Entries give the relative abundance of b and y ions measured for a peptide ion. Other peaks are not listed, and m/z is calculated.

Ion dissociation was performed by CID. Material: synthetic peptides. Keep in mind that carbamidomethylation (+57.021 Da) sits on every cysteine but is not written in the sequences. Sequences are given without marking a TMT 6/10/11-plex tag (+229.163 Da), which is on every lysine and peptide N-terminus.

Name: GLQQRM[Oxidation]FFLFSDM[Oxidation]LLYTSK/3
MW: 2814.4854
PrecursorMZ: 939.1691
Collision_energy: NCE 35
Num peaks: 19
376.276 200 y(1)
463.308 300 y(2)
564.355 500 y(3)
683.879 100 b(9)^2+
725.378 100 y(10)^2+
727.419 999 y(4)
757.413 200 b(10)^2+
840.503 400 y(5)
858.443 999 b(12)^2+
953.587 100 y(6)
988.502 400 b(14)^2+
1045.044 799 b(15)^2+
1100.622 300 y(7)
1126.576 400 b(16)^2+
1144.586 100 y(16)^2+
1177.100 100 b(17)^2+
1220.616 200 b(18)^2+
1265.158 100 y(18)^2+
1302.681 100 y(9)

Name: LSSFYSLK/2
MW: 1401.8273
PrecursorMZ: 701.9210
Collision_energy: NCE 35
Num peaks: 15
343.254 370 b(1)
376.276 440 y(1)
430.286 180 b(2)
487.281 20 y(6)^2+
489.360 250 y(2)
517.318 200 b(3)
576.392 450 y(3)
664.387 350 b(4)
739.455 470 y(4)
827.450 320 b(5)
886.524 280 y(5)
914.482 320 b(6)
973.556 340 y(6)
1027.566 210 b(7)
1060.588 999 y(7)

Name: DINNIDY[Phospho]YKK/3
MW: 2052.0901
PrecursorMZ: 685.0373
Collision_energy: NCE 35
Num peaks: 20
345.197 220 b(1)
367.270 50 y(2)^2+
376.276 170 y(1)
448.802 80 y(3)^2+
458.281 90 b(2)
570.317 999 y(4)^2+
572.324 130 b(3)
627.830 130 y(5)^2+
686.367 20 b(4)
733.534 70 y(2)
741.394 160 y(7)^2+
798.415 180 y(8)^2+
799.451 220 b(5)
839.418 220 b(9)^2+
854.957 320 y(9)^2+
896.597 90 y(3)
914.478 819 b(6)
1139.627 30 y(4)
1157.508 30 b(7)
1254.654 20 y(5)

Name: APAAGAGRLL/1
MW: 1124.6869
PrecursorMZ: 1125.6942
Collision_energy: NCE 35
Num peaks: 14
398.260 30 b(2)
458.309 20 y(4)
469.297 160 b(3)
529.346 30 y(5)
540.334 210 b(4)
586.367 80 y(6)
597.356 180 b(5)
657.404 90 y(7)
668.393 250 b(6)
725.414 120 b(7)
728.441 20 y(8)
825.494 410 y(9)
881.515 999 b(8)
994.600 420 b(9)

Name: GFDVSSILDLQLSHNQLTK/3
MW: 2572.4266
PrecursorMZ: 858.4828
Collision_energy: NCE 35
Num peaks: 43
287.192 20 b(1)
376.276 280 y(1)
416.758 20 y(5)^2+
434.260 40 b(2)
477.323 639 y(2)
485.288 400 y(6)^2+
528.804 240 y(7)^2+
549.287 599 b(3)
585.346 180 y(8)^2+
590.407 430 y(3)
648.355 220 b(4)
649.375 70 y(9)^2+
705.917 809 y(10)^2+
718.466 480 y(4)
735.387 160 b(5)
763.430 100 y(11)^2+
819.972 70 y(12)^2+
822.419 280 b(6)
832.509 969 y(5)
871.470 100 b(14)^2+
920.031 90 y(14)^2+
928.491 490 b(15)^2+
935.504 260 b(7)
963.547 60 y(15)^2+
969.568 440 y(6)
992.521 460 b(16)^2+
1013.081 300 y(16)^2+
1048.588 430 b(8)
1049.062 350 b(17)^2+
1056.600 649 y(7)
1070.594 70 y(17)^2+
1099.586 80 b(18)^2+
1144.128 30 y(18)^2+
1163.615 999 b(9)
1169.684 230 y(8)
1276.699 250 b(10)
1297.743 80 y(9)
1404.757 230 b(11)
1410.827 30 y(10)
1517.841 210 b(12)
1525.854 30 y(11)
1604.873 140 b(13)
1638.938 10 y(12)

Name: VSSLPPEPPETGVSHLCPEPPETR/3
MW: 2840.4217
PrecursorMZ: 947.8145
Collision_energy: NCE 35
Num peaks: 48
276.167 40 y(2)
329.239 50 b(1)
405.209 10 y(3)
416.271 60 b(2)
502.262 30 y(4)
503.303 250 b(3)
599.315 779 y(5)
616.387 999 b(4)
618.296 90 y(10)^2+
661.812 40 y(11)^2+
713.440 60 b(5)
728.357 30 y(6)
739.856 30 y(13)^2+
790.380 110 y(14)^2+
810.492 20 b(6)
825.410 460 y(7)
854.902 30 y(15)^2+
872.459 160 b(15)^2+
903.428 80 y(16)^2+
929.001 230 b(16)^2+
939.535 140 b(7)
951.954 90 y(17)^2+
985.441 450 y(8)
1009.017 340 b(17)^2+
1016.476 20 y(18)^2+
1036.588 20 b(8)
1057.543 10 b(18)^2+
1065.002 60 y(19)^2+
1098.525 230 y(9)
1113.528 889 y(20)^2+
1122.064 589 b(19)^2+
1170.070 30 y(21)^2+
1213.586 30 y(22)^2+
1235.584 110 y(10)
1257.103 30 y(23)^2+
1262.683 60 b(10)
1283.638 140 b(22)^2+
1322.616 140 y(11)
1334.162 20 b(23)^2+
1363.731 20 b(11)
1420.752 20 b(12)
1421.684 30 y(12)
1478.706 50 y(13)
1519.821 70 b(13)
1579.753 20 y(14)
1606.853 40 b(14)
1805.849 20 y(16)
1902.901 20 y(17)

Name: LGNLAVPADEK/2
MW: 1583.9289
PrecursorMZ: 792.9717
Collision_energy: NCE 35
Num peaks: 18
343.254 50 b(1)
376.276 170 y(1)
400.276 40 b(2)
505.318 919 y(2)
514.319 170 b(3)
620.345 90 y(3)
627.403 290 b(4)
691.382 40 y(4)
698.440 999 b(5)
797.508 280 b(6)
887.504 220 y(6)
958.541 240 y(7)
965.598 30 b(8)
1071.625 60 y(8)
1080.625 440 b(9)
1185.668 30 y(9)
1209.668 70 b(10)
1242.689 120 y(10)

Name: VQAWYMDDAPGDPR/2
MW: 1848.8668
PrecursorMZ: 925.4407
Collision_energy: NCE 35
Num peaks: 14
272.172 200 y(2)
457.297 20 b(2)
528.334 10 b(3)
612.310 110 y(6)
714.414 30 b(4)
727.337 40 y(7)
877.477 20 b(5)
1008.517 10 b(6)
1123.544 90 b(7)
1136.468 10 y(10)
1238.571 230 b(8)
1309.608 60 b(9)
1521.643 10 y(13)
1578.710 999 b(12)

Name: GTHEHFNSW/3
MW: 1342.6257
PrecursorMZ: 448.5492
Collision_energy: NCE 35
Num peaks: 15
205.097 301 y(1)
263.153 41 b(3)^2+
292.129 192 y(2)
327.674 41 b(4)^2+
388.239 41 b(2)
396.204 219 b(5)^2+
406.172 27 y(3)
410.175 27 y(6)^2+
469.738 178 b(6)^2+
478.704 41 y(7)^2+
525.298 41 b(3)
526.759 602 b(7)^2+
553.241 137 y(4)
570.275 999 b(8)^2+
654.341 27 b(4)

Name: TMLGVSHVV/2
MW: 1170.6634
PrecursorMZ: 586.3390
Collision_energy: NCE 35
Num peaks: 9
354.214 20 y(3)
441.246 30 y(4)
478.265 849 b(7)^2+
527.799 999 b(8)^2+
575.342 10 b(3)
632.364 10 b(4)
731.432 70 b(5)
818.464 130 b(6)
955.523 30 b(7)